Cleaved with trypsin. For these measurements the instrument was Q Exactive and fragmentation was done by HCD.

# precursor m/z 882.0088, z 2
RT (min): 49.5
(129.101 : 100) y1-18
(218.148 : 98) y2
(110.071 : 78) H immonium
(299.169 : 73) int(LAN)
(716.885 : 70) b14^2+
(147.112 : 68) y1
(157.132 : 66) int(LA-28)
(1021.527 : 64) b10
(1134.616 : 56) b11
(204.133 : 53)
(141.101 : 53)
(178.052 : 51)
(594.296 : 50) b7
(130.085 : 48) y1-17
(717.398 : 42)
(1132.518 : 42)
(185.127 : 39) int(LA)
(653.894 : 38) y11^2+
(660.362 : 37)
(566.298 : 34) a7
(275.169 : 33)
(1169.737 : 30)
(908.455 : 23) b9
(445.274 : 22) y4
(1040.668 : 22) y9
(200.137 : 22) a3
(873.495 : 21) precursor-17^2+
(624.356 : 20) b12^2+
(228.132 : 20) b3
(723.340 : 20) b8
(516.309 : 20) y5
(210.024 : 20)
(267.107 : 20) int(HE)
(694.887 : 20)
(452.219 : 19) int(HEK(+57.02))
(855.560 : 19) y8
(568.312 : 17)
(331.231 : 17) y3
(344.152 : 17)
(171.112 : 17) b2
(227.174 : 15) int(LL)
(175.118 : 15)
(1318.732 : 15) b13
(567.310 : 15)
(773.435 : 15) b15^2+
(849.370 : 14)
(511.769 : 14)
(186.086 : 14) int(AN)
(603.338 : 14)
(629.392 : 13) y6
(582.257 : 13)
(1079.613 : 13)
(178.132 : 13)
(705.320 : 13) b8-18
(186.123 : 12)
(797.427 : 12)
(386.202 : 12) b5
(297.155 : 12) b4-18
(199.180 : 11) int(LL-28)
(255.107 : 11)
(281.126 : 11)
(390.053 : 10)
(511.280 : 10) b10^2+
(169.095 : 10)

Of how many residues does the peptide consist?
Peptide length = 17 residues.

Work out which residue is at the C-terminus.
It is lysine (K).

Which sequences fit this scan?
LGGSAAHEK(+57.02)LLLANLAK, probability 0.90

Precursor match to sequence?
theoretical_mz=882.0123; error=-4.0 ppm.